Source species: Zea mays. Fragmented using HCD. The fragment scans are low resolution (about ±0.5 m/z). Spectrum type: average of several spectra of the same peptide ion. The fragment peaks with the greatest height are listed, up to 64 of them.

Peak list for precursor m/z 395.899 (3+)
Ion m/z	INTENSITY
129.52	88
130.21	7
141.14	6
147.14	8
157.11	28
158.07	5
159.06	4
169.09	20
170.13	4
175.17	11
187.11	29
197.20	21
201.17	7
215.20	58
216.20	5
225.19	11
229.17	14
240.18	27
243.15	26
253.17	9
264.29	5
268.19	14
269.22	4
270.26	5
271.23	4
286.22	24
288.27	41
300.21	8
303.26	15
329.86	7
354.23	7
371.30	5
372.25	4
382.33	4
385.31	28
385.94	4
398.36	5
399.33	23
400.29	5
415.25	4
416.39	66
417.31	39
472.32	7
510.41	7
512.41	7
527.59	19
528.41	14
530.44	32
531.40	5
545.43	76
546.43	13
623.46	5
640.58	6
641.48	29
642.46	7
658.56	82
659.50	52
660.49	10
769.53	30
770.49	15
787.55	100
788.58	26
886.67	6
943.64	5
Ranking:
#1 IEGVELELRK: very high
Theoretical neutral mass: 1184.6765 Da
Intensity explained: 52%
Identified fragments: 130.21 [y1-NH3], 147.14 [y1], 215.20 [a2], 225.19 [b2-H2O], 243.15 [b2], 286.22 [y2-NH3], 300.21 [b3], 303.26 [y2], 329.86 [y5++], 371.30 [a4], 398.36 [y3-H2O], 399.33 [b4], 400.29 [b4 iso1], 416.39 [y3], 472.32 [y8++], 510.41 [b5-H2O], 545.43 [y4], 546.43 [y4 iso1], 623.46 [b6-H2O], 641.48 [b6], 642.46 [b6 iso1], 658.56 [y5], 769.53 [y6-H2O], 787.55 [y6], 788.58 [y6 iso1], 886.67 [y7], 943.64 [y8]